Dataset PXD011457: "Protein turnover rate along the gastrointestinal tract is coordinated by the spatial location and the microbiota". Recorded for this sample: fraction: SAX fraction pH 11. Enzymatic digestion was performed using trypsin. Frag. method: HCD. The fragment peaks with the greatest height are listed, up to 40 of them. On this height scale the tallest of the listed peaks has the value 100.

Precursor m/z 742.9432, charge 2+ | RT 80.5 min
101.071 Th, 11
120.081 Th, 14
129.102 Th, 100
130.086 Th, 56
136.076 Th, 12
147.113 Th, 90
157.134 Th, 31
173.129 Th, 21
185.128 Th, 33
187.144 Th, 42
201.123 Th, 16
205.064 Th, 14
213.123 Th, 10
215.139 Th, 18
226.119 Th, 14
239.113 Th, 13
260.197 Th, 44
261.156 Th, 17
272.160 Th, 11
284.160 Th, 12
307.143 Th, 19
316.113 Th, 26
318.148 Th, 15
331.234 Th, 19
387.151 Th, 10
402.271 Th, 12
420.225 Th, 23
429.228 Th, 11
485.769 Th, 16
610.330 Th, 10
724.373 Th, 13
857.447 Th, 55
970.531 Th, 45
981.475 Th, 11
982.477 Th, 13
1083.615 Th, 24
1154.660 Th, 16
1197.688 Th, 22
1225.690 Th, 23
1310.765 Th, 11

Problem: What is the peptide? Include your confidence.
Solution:
- TIAARNTEILAALK	secure

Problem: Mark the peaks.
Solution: y1-H2O (129.102) | y1-NH3 (130.086) | y1 (147.113) | internal-IA-CO (157.134) | internal-IA (185.128) | a2 (187.144) | b2 (215.139) | y2 (260.197) | y3 (331.234) | y4 (402.271) | b8-H2O++ (420.225) | b8++ (429.228) | b9++ (485.769) | b6-NH3 (610.330) | b8 (857.447) | b9 (970.531) | b10 (1083.615) | b11 (1154.660) | a12 (1197.688) | b12 (1225.690)

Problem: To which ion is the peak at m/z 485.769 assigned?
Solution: At m/z 485.769 the ion is b9++, which denotes the first 9 residues (TIAARNTEI), charge 2+.

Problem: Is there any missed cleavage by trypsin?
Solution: 1 skipped, after R5.

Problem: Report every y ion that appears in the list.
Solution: y1, y2, y3 and y4.